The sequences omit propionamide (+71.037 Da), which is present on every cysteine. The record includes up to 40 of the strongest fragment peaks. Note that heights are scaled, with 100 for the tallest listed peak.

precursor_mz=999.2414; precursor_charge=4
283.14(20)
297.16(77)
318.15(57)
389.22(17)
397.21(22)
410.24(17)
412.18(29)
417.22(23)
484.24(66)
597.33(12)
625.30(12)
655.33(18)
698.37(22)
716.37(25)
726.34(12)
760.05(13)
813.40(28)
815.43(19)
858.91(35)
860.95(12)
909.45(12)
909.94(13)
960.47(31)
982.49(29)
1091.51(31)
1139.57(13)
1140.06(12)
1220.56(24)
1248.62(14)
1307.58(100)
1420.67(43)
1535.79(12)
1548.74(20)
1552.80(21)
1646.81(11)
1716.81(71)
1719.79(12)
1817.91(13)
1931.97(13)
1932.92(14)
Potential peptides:
  VM[+15.9949]AVDALVTSHPLTTPANEVNTPAQISEMFDTISYSK (very strong)
Modifications: oxidation on M2
Chemical formula: C174H277N43O60S2
Mass error: -0.6 ppm
Matched intensity: 82%
Bonds covered: 18 of 36
Neutral mass: 3992.936 Da
Peak assignments: 397.21 (y3+) | 484.24 (y4+) | 597.33 (y5+) | 698.37 (y6+) | 813.40 (y7+) | 960.47 (y8+) | 1091.51 (y9+) | 1220.56 (y10+) | 1307.58 (y11+) | 1420.67 (y12+) | 1716.81 (y15+) | 858.91 (y15++) | 318.15 (b3+) | 417.22 (b4+) | 716.37 (b7+) | 815.43 (b8+) | 1552.80 (b15+) | 860.95 (b17++) | 982.49 (b19++) | 1139.57 (b22++) | 1817.91 (b18-NH3+) | 389.22 (a4+) | 283.14 (internal-PAN) | 297.16 (internal-PAQ) | 410.24 (internal-PAQI) | 412.18 (internal-PANE)

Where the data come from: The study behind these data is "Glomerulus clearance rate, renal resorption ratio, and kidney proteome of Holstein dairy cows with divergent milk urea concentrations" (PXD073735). Sample origin: Bos taurus. Experimental condition: strain: German Holstein; material: kidney cortex and medulla; medium: total mixed ration, 15% crude protein. Proteolysis: trypsin. The mass spectrometer used for acquisition was Q Exactive HF.